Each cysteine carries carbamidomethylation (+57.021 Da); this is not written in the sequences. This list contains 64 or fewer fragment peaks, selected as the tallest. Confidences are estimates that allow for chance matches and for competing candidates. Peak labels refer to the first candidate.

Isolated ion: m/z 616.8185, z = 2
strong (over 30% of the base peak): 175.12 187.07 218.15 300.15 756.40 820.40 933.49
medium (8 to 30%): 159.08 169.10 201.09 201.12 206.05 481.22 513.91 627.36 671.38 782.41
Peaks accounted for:
* 175.12 = y1
* 820.40 = y7
* 933.49 = y8
* 187.07 = b2
* 300.15 = b3
* 627.36 = y6-CH4SO
* 756.40 = y7-CH4SO
* 159.08 = a2
* 201.09 = int(EA)
Interpretation: DALIEAM[+15.9949]LANR, probability 0.90
Mods: oxidation on M7
Molecular formula: C51H89N15O18S
Theoretical neutral mass: 1231.6231 Da
Error: -0.5 ppm
Explained intensity: 72%
Source protein: SPOR domain-containing protein (PA5037, Q9HUD4)
Location: 237-247
Taxon: Pseudomonas aeruginosa
Order not fixed by the main ion series: D1-A2, E5-N10

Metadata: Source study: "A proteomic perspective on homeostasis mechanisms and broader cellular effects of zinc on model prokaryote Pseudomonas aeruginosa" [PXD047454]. The biological material was derived from Pseudomonas aeruginosa PAO1. Conditions of this sample: material: cells; medium: M9 minimal medium; time: 16 h (mid-log phase). Protease used: trypsin. Run on Q Exactive.